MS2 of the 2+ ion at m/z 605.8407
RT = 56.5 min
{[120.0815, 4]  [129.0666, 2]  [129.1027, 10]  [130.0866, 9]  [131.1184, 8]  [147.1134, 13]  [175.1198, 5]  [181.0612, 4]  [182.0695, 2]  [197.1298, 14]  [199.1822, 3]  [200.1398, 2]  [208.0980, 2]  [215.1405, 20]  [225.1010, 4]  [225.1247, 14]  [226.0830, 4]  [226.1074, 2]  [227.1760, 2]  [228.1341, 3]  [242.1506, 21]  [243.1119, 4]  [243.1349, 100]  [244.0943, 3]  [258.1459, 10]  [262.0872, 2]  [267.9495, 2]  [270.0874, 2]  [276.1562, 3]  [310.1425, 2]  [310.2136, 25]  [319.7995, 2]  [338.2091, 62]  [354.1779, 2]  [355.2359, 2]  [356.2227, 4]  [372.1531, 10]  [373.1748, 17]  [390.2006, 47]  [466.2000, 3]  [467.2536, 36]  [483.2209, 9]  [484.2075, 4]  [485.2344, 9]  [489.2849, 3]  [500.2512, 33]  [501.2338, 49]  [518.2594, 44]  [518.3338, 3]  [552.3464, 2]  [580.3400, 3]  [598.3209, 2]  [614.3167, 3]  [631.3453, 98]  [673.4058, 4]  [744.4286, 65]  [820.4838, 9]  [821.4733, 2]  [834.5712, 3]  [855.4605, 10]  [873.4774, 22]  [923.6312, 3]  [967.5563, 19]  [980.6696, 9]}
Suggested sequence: [Gln->pyro-Glu]-QLLEIIQNEK
Posterior probability: 0.99
Other contenders: none close
Formula: C54H91N13O18 | Calculated mass: 1209.6605 Da | Precursor error: +5.2 ppm | Protein: Glomulin (GLMN, Q92990) | Location: 44-53 | Taxon: Homo sapiens | Observed mass: 1209.667 Da
Ions assigned:
int. LE: 243.1349
y5: 631.3453
y6: 744.4286
b3: 338.2091
y4-NH3: 501.2338
y3: 390.2006
y4: 518.2594
b4: 467.2536
y4-H2O: 500.2512
a3: 310.2136
y7: 873.4774
int. IQ: 242.1506
int. LE-CO: 215.1405
y3-NH3: 373.1748
b2: 225.1247
a2: 197.1298
y1: 147.1134
y2-H2O: 258.1459
y1-H2O: 129.1027
int. QNE: 372.1531
y7-H2O: 855.4605
y1-NH3: 130.0866
int. IQNE: 485.2344
int. NE-H2O: 226.0830
int. LLE: 356.2227
int. QN: 243.1119
y2: 276.1562
b5: 580.3400
int. NE: 244.0943
int. LL-CO: 199.1822
y5-NH3: 614.3167
int. IIQ: 355.2359
a5: 552.3464
b7: 821.4733
int. LL: 227.1760
b2-NH3: 208.0980

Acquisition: In terms of species, the sample is from Homo sapiens. The data were collected using HCD fragmentation.